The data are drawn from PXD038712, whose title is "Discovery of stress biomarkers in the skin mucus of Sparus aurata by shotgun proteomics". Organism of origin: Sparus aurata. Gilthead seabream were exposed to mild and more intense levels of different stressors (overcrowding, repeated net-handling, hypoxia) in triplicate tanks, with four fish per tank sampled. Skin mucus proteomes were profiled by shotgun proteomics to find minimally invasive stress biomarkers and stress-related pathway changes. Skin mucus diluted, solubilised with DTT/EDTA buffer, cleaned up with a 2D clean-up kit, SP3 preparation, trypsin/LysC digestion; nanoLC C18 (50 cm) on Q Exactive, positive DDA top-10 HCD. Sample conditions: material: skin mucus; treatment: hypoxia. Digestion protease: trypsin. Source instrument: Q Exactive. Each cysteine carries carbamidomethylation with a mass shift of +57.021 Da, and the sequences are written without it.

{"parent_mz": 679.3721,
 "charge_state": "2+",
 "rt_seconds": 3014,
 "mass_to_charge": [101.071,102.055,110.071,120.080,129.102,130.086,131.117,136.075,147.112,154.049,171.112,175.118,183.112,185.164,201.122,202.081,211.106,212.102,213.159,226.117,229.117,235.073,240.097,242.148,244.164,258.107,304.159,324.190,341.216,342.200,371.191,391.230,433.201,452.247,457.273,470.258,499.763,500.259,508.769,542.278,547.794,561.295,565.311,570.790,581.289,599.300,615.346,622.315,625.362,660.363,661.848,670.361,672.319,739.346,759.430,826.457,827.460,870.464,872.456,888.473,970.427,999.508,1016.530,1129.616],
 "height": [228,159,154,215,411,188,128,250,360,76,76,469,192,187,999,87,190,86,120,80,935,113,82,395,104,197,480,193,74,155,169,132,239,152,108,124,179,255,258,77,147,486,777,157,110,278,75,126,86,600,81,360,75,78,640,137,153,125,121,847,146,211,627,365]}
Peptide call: EVLQEVVKEER 0.99
Modified residues: none | Molecular formula: C58H100N16O21 | Intensity explained: 73% | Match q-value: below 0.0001 | Protein match: Envoplakin a (evpla, A0A671YGU6) | Protein positions: 1225-1235 | Species: Sparus aurata | Observed mass: 1356.730 Da | Residues the ladder does not order: E1-V2
Peaks accounted for:
101.071	imm Q
102.055	a1
175.118	y1
185.164	internal VL-CO
201.122	a2
211.106	b2-H2O
213.159	internal VL
229.117	b2
240.097	internal QE-H2O
242.148	internal LQ
258.107	internal QE
304.159	y2
324.190	b3-H2O
341.216	internal VLQ
342.200	b3
371.191	internal LQE
433.201	y3
452.247	b4-H2O
470.258	b4
499.763	y8-H2O 2+
500.259	y8-NH3 2+
508.769	y8 2+
561.295	y4
565.311	y9 2+
581.289	b5-H2O
599.300	b5
660.363	y5
670.361	precursor-H2O 2+
759.430	y6
870.464	y7-H2O
888.473	y7
999.508	y8-NH3
1016.530	y8
1129.616	y9